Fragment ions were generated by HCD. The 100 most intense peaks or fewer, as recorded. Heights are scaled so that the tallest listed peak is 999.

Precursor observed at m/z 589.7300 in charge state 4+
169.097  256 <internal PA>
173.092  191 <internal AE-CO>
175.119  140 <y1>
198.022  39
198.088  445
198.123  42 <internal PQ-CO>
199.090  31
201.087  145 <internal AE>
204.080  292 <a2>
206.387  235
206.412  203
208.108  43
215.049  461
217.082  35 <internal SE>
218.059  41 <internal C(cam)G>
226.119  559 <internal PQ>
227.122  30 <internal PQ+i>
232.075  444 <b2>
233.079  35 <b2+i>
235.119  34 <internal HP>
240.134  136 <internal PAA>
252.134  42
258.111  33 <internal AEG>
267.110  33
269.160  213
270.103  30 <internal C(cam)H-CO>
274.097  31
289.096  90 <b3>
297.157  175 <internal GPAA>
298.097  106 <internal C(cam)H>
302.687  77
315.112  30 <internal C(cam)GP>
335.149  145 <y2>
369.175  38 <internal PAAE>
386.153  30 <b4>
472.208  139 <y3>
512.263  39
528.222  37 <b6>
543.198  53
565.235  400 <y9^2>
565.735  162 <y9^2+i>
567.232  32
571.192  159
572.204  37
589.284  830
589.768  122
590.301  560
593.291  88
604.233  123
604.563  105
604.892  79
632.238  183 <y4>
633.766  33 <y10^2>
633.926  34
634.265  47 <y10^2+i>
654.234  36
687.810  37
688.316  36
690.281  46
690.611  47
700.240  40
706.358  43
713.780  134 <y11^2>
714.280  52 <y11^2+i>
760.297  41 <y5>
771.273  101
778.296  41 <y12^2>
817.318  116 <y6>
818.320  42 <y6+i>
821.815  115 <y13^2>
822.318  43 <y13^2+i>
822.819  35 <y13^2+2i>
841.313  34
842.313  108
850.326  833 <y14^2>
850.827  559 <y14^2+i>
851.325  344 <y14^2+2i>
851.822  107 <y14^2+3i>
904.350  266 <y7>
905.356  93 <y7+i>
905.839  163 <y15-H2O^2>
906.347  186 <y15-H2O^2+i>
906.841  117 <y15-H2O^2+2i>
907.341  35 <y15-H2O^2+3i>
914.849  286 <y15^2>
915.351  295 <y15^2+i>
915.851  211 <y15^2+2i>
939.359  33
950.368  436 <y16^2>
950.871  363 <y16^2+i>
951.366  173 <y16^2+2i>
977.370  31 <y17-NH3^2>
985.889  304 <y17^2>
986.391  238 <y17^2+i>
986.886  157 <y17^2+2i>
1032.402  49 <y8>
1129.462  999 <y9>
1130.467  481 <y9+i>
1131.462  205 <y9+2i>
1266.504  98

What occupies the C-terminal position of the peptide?
Arginine, i.e. R.

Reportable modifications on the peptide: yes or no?
Yes, namely carbamidomethylation on C2, carbamidomethylation on C11, carbamidomethylation on C18 and carbamidomethylation on C20.

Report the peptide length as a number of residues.
Number of residues: 21.

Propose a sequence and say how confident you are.
AC(cam)GPAAEGSEC(cam)HPQSGQC(cam)HC(cam)R
Certainty: 0.99